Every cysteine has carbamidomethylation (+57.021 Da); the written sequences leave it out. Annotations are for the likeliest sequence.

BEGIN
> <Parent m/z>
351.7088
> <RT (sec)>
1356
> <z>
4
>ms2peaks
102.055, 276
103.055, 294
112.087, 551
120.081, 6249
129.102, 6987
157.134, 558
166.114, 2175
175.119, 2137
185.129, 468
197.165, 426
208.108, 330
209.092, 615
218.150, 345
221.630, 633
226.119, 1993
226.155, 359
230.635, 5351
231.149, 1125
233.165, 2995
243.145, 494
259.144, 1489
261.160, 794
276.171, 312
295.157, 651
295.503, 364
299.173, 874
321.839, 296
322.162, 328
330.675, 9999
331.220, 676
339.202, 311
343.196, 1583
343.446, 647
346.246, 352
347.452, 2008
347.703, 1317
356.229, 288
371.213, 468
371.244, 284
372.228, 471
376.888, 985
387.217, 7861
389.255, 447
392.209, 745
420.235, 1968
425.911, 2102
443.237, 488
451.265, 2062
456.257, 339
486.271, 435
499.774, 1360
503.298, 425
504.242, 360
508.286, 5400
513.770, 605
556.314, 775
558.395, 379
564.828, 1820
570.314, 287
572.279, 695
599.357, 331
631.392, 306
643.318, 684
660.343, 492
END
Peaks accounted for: 175.12 is y1, 331.22 is y2, 166.11 is y2(2+), 230.64 is y3(2+), 295.16 is y4(2+), 660.34 is y5, 330.68 is y5(2+), 387.22 is y6(2+), 451.27 is y7(2+), 508.29 is y8(2+), 564.83 is y9(2+), 376.89 is y9(3+), 425.91 is y10(3+), 276.17 is b2, 389.26 is b3, 503.30 is b4, 631.39 is b5, 443.24 is y3-17, 221.63 is y3-18(2+), 572.28 is y4-17, 643.32 is y5-17, 322.16 is y5-17(2+), 499.77 is y8-17(2+), 556.31 is y9-17(2+), 259.14 is b2-17, 371.24 is b3-18, 372.23 is b3-17, 486.27 is b4-17, 243.15 is b4-18(2+), 347.45 is p-17(4+), 157.13 is int. LA-28, 185.13 is int. LA, 233.17 is int. FL-28, 261.16 is int. FL, 356.23 is int. LNK, 102.06 is immonium E, 112.09 is immonium R-17, 120.08 is immonium F, 347.70 is p-17(4+) 13C
Candidate: KFLNKLAEERR
Confidence: 0.99
Modifications: none; Calculated monoisotopic mass: 1402.8045 Da; Intensity explained: 75%; From protein: Matrin-3 (MATR3, P43243); Protein positions: 832-842; Stretches of unproven order: none

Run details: The analysed material came from Homo sapiens. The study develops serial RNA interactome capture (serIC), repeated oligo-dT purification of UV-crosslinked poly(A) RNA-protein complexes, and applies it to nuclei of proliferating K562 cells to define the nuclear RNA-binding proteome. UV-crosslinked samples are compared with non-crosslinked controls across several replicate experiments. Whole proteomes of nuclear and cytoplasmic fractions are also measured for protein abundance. The sample: strain: K562; material: nuclear fraction; extract: total protein; method: nanoLC-MS/MS Q Exactive Plus, data-dependent; fraction: unfractionated. The proteins underwent trypsin digestion. Fragmentation mode: HCD.